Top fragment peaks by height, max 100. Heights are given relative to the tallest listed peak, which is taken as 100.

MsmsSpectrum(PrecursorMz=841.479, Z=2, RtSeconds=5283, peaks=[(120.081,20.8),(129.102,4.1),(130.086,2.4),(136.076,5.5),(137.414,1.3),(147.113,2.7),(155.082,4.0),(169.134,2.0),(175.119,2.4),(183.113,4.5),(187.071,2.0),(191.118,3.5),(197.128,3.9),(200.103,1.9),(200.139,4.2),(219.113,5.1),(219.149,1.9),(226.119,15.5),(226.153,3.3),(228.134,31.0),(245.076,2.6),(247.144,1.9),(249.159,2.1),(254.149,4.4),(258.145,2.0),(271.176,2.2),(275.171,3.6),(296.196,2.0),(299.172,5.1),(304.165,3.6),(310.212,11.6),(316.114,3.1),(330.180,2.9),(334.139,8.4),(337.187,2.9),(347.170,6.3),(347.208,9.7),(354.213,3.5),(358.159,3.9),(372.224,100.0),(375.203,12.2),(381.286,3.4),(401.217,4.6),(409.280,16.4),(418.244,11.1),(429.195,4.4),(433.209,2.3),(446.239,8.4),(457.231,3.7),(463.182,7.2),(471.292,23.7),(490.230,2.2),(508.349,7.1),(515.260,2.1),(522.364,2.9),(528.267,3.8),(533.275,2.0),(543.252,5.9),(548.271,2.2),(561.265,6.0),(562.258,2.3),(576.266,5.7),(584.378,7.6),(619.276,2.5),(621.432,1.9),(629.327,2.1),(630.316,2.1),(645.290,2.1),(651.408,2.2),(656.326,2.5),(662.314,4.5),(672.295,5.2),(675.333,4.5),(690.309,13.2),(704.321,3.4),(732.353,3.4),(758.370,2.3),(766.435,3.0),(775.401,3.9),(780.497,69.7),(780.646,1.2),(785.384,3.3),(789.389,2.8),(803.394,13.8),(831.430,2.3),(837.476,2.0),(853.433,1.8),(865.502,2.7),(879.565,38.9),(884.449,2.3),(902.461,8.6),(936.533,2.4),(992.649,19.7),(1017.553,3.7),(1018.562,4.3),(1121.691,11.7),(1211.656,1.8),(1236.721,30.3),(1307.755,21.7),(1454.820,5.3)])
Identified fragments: {"y1 +K": 147.113, "y2 +Q": 275.171, "y3 +P": 372.224, "y4 +V": 471.292, "y5 +I": 584.378, "y7 +PV": 780.497, "y8 +V": 879.565, "y9 +I": 992.649, "y10 +E": 1121.691, "y11 +D": 1236.721, "y12 +A": 1307.755, "y13 +F": 1454.820, "b3 +AGV": 228.134, "b4 +F": 375.203, "b5 +A": 446.239, "b6 +D": 561.265, "b7 +E": 690.309, "b8 +I": 803.394, "b9 +V": 902.461, "b12 +PVI": 1211.656, "y1-H2O": 129.102, "y1-NH3": 130.086, "y2-NH3": 258.145, "y3-H2O": 354.213, "b6-H2O": 543.252, "b7-H2O": 672.295, "b8-H2O": 785.384, "b9-H2O": 884.449, "a3": 200.139, "a4": 347.208, "a5": 418.244, "a6": 533.275, "a7": 662.314, "a8": 775.401, "internal-VP-CO": 169.134, "internal-AD": 187.071, "internal-FA-CO": 191.118, "internal-VP": 197.128, "internal-FA": 219.113, "internal-VF-CO": 219.149, "internal-PQ": 226.119, "internal-DE": 245.076, "internal-VF": 247.144, "internal-VPV": 296.196, "internal-GVF": 304.165, "internal-IVP": 310.212, "internal-ADE": 316.114, "internal-FAD": 334.139, "internal-DEI": 358.159, "internal-IVPV": 409.280, "internal-ADEI": 429.195, "internal-VFAD": 433.209, "internal-DEIV": 457.231, "internal-FADE": 463.182, "F immonium": 120.081}
Ranking:
  AGVFADEIVPVIVPQK (prob. 99%)
Modifications: none | Matched intensity: 82% | Backbone bonds with an ion: 12 of 15 | Protein match: Beta-ketoadipyl-CoA thiolase (Pden_4811, A1BBH8) | Taxon: Paracoccus denitrificans

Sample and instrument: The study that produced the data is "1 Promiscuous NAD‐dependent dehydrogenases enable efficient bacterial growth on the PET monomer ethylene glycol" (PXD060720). Sample from Paracoccus denitrificans SD1. Peptides were generated by digestion with trypsin. For these measurements the instrument was Orbitrap Exploris 480 and fragmentation was done by HCD.